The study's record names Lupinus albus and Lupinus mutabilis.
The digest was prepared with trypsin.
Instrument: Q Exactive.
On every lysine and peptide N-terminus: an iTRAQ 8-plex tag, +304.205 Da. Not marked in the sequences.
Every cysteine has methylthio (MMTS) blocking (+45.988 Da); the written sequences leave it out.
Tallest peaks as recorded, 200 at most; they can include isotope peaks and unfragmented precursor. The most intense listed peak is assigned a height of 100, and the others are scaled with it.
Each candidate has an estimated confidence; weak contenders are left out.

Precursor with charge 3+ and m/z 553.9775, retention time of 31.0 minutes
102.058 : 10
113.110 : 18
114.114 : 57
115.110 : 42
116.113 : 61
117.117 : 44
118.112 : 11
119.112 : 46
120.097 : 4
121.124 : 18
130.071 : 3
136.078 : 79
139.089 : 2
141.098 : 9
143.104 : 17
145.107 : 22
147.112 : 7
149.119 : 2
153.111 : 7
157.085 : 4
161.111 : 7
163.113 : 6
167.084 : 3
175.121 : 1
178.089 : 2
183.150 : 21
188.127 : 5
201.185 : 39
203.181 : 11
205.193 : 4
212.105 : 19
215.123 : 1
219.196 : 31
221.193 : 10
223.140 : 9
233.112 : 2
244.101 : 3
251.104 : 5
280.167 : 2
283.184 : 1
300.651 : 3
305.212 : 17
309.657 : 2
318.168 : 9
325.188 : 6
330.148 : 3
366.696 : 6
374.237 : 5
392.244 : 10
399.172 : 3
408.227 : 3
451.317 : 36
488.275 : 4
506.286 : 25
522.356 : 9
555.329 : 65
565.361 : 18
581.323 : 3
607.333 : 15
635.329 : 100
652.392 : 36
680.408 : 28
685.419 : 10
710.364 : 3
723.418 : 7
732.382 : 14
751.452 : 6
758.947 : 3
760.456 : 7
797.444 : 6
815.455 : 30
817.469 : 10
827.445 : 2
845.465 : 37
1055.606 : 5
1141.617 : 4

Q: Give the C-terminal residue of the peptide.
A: Lysine [K].

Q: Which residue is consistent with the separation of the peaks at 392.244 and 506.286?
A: The residue matching the gap of 114.042 is asparagine (N), residue mass 114.043.

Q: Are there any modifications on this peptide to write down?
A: No modification to report.

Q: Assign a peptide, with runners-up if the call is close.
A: SNEPIYSNK
Probability correct: 99%

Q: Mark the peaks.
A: reporter ion (113.110) | reporter ion (114.114) | reporter ion (115.110) | reporter ion (116.113) | reporter ion (117.117) | reporter ion (118.112) | reporter ion (119.112) | internal-YS (251.104) | y_2²⁺ (283.184) | cleaved tag (305.212) | b_1 (392.244) | y_4²⁺ (408.227) | y_1 (451.317) | b_2-H2O (488.275) | b_2 (506.286) | y_2 (565.361) | a_3 (607.333) | b_3 (635.329) | y_3 (652.392) | b_4 (732.382) | y_4-H2O (797.444) | y_4 (815.455) | a_5 (817.469) | b_5 (845.465)

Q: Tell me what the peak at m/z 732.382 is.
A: The peak at m/z 732.382 belongs to b_4, i.e. the first 4 residues (SNEP), charge 1+.

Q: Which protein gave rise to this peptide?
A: Conglutin beta 1 (Q53HY0, Lupinus albus), residues 336 to 344; number of other genes with the same peptide: 6.